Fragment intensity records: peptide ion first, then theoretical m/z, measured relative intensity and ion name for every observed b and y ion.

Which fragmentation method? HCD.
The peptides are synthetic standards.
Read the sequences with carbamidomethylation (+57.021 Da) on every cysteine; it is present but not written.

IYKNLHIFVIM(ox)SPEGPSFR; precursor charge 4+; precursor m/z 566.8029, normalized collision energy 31
m/z: 175.119; Int: 16 (y_1),
m/z: 253.640; Int: 10 (y_4^2),
m/z: 277.155; Int: 13 (b_2),
m/z: 282.150; Int: 6 (y_5^2),
m/z: 322.187; Int: 4 (y_2),
m/z: 385.221; Int: 7 (b_6^2),
m/z: 395.198; Int: 35 (y_7^2),
m/z: 409.219; Int: 14 (y_3),
m/z: 441.763; Int: 5 (b_7^2),
m/z: 463.597; Int: 4 (b_11^3),
m/z: 506.272; Int: 32 (y_4),
m/z: 515.298; Int: 17 (b_8^2),
m/z: 563.294; Int: 100 (y_5),
m/z: 564.832; Int: 59 (b_9^2),
m/z: 619.331; Int: 3 (b_16^3),
m/z: 621.374; Int: 38 (b_10^2),
m/z: 692.336; Int: 27 (y_6),
m/z: 694.892; Int: 10 (b_11^2),
m/z: 738.408; Int: 12 (b_12^2),
m/z: 769.436; Int: 7 (b_6),
m/z: 789.389; Int: 34 (y_7),
m/z: 876.421; Int: 13 (y_8),
m/z: 882.520; Int: 5 (b_7),
m/z: 1029.588; Int: 5 (b_8),
m/z: 1128.656; Int: 7 (b_9),
m/z: 1241.740; Int: 3 (b_10)

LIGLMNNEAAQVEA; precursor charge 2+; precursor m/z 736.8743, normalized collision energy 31
m/z: 219.098; Int: 53 (y_2),
m/z: 227.175; Int: 34 (b_2),
m/z: 284.197; Int: 33 (b_3),
m/z: 318.166; Int: 34 (y_3),
m/z: 397.281; Int: 19 (b_4),
m/z: 446.225; Int: 11 (y_4),
m/z: 528.321; Int: 15 (b_5),
m/z: 642.364; Int: 10 (b_6),
m/z: 885.450; Int: 58 (b_8),
m/z: 956.487; Int: 100 (b_9),
m/z: 1027.524; Int: 52 (b_10),
m/z: 1155.583; Int: 74 (b_11),
m/z: 1254.651; Int: 11 (b_12)

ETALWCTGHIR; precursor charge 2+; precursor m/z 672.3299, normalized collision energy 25
m/z: 175.119; Int: 9 (y_1),
m/z: 231.098; Int: 6 (b_2),
m/z: 288.203; Int: 8 (y_2),
m/z: 302.135; Int: 34 (b_3),
m/z: 415.219; Int: 17 (b_4),
m/z: 425.262; Int: 6 (y_3),
m/z: 465.224; Int: 20 (y_7^2),
m/z: 482.283; Int: 13 (y_4),
m/z: 521.766; Int: 22 (y_8^2),
m/z: 557.285; Int: 36 (y_9^2),
m/z: 583.331; Int: 21 (y_5),
m/z: 601.298; Int: 9 (b_5),
m/z: 607.809; Int: 11 (y_10^2),
m/z: 743.362; Int: 79 (y_6),
m/z: 761.329; Int: 3 (b_6),
m/z: 862.376; Int: 1 (b_7),
m/z: 929.441; Int: 100 (y_7),
m/z: 1042.525; Int: 24 (y_8),
m/z: 1056.457; Int: 4 (b_9),
m/z: 1113.562; Int: 15 (y_9),
m/z: 1169.541; Int: 5 (b_10)

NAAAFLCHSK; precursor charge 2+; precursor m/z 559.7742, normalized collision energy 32
m/z: 147.113; Int: 23 (y_1),
m/z: 186.087; Int: 80 (b_2),
m/z: 234.145; Int: 16 (y_2),
m/z: 257.124; Int: 56 (b_3),
m/z: 371.204; Int: 20 (y_3),
m/z: 396.197; Int: 15 (y_6^2),
m/z: 467.234; Int: 18 (y_8^2),
m/z: 644.318; Int: 60 (y_5),
m/z: 791.387; Int: 65 (y_6),
m/z: 862.424; Int: 100 (y_7),
m/z: 933.461; Int: 63 (y_8)

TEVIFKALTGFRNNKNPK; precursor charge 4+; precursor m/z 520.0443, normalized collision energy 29
m/z: 147.113; Int: 10 (y_1),
m/z: 231.098; Int: 39 (b_2),
m/z: 244.166; Int: 8 (y_2),
m/z: 330.166; Int: 7 (b_3),
m/z: 358.208; Int: 2 (y_3),
m/z: 392.548; Int: 1 (y_10^3),
m/z: 443.250; Int: 2 (b_4),
m/z: 453.921; Int: 1 (y_12^3),
m/z: 493.277; Int: 1 (b_13^3),
m/z: 496.620; Int: 6 (y_13^3),
m/z: 509.283; Int: 3 (y_8^2),
m/z: 537.794; Int: 7 (y_9^2),
m/z: 545.642; Int: 18 (y_14^3),
m/z: 583.337; Int: 33 (y_15^3),
m/z: 588.318; Int: 18 (y_10^2),
m/z: 590.318; Int: 1 (b_5),
m/z: 616.360; Int: 100 (y_16^3),
m/z: 644.860; Int: 10 (y_11^2),
m/z: 659.374; Int: 21 (y_17^3),
m/z: 680.378; Int: 26 (y_12^2),
m/z: 714.389; Int: 1 (y_6),
m/z: 744.426; Int: 13 (y_13^2),
m/z: 789.451; Int: 2 (b_7),
m/z: 817.960; Int: 13 (y_14^2),
m/z: 874.502; Int: 1 (y_15^2)

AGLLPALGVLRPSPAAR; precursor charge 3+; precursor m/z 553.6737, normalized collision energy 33
m/z: 129.066; Int: 1 (b_2),
m/z: 175.119; Int: 3 (y_1),
m/z: 242.150; Int: 15 (b_3),
m/z: 246.156; Int: 1 (y_2),
m/z: 355.234; Int: 1 (b_4),
m/z: 377.720; Int: 1 (y_7^2),
m/z: 414.246; Int: 1 (y_4),
m/z: 434.262; Int: 1 (y_8^2),
m/z: 483.796; Int: 1 (y_9^2),
m/z: 512.307; Int: 4 (y_10^2),
m/z: 568.849; Int: 5 (y_11^2),
m/z: 598.331; Int: 2 (y_6),
m/z: 604.367; Int: 6 (y_12^2),
m/z: 652.893; Int: 100 (y_13^2),
m/z: 709.436; Int: 9 (y_14^2),
m/z: 765.978; Int: 1 (y_15^2),
m/z: 794.488; Int: 1 (y_16^2)

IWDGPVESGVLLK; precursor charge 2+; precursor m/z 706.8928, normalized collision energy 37
m/z: 147.113; Int: 58 (y_1),
m/z: 260.197; Int: 67 (y_2),
m/z: 300.171; Int: 81 (b_2),
m/z: 373.281; Int: 79 (y_3),
m/z: 415.198; Int: 25 (b_3),
m/z: 471.287; Int: 16 (y_9^2),
m/z: 472.349; Int: 27 (y_4),
m/z: 499.798; Int: 3 (y_10^2),
m/z: 529.371; Int: 56 (y_5),
m/z: 616.403; Int: 100 (y_6),
m/z: 668.340; Int: 2 (b_6),
m/z: 745.445; Int: 69 (y_7),
m/z: 797.383; Int: 1 (b_7),
m/z: 844.514; Int: 18 (y_8),
m/z: 941.567; Int: 47 (y_9),
m/z: 998.588; Int: 86 (y_10),
m/z: 1040.505; Int: 2 (b_10),
m/z: 1113.615; Int: 86 (y_11),
m/z: 1299.694; Int: 9 (y_12)

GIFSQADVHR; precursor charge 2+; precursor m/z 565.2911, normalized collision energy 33
m/z: 171.113; Int: 33 (b_2),
m/z: 175.119; Int: 37 (y_1),
m/z: 312.178; Int: 18 (y_2),
m/z: 318.181; Int: 17 (b_3),
m/z: 363.188; Int: 7 (y_6^2),
m/z: 405.213; Int: 10 (b_4),
m/z: 406.704; Int: 23 (y_7^2),
m/z: 411.246; Int: 35 (y_3),
m/z: 478.235; Int: 3 (b_9^2),
m/z: 480.238; Int: 54 (y_8^2),
m/z: 526.273; Int: 35 (y_4),
m/z: 533.272; Int: 3 (b_5),
m/z: 597.310; Int: 81 (y_5),
m/z: 725.369; Int: 41 (y_6),
m/z: 812.401; Int: 100 (y_7),
m/z: 955.463; Int: 21 (b_9),
m/z: 959.469; Int: 61 (y_8)